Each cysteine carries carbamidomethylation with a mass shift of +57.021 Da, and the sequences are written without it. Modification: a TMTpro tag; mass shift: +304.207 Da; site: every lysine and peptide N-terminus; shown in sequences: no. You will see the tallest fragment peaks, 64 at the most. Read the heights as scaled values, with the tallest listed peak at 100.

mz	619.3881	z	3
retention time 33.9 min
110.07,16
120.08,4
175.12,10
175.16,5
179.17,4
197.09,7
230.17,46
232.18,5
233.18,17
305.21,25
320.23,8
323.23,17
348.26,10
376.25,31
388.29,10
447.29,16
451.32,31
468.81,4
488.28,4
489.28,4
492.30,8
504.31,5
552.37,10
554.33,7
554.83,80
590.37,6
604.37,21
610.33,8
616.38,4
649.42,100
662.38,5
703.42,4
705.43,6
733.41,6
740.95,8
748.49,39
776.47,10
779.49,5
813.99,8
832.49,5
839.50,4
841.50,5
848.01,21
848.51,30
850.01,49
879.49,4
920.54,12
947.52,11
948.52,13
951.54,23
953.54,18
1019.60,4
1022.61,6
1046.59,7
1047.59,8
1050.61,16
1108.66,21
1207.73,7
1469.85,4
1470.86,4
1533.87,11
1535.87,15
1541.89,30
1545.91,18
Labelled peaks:
305.21 → intact tag
348.26 → a1
376.25 → b1
447.29 → b2
451.32 → y1
468.81 → b4^2
504.31 → b3
552.37 → y2
554.83 → b6^2
604.37 → b7^2
649.42 → y3
662.38 → internal-GKGD
703.42 → b9^2
705.43 → y8^2
740.95 → y9^2
748.49 → y4
920.54 → y6
1108.66 → b6
1207.73 → b7
Peptide call: AAGKGDVPTK [0.99]
PTMs: only the fixed ones; Theoretical neutral mass: 1855.1349 Da; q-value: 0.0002; Taxon: Homo sapiens; Observed mass: 1855.142 Da

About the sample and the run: Recorded for this sample: organism: Homo sapiens; influenza A virus; strain: A549; material: cells; fraction: F14. enzyme=trypsin. Spectra were acquired by HCD fragmentation.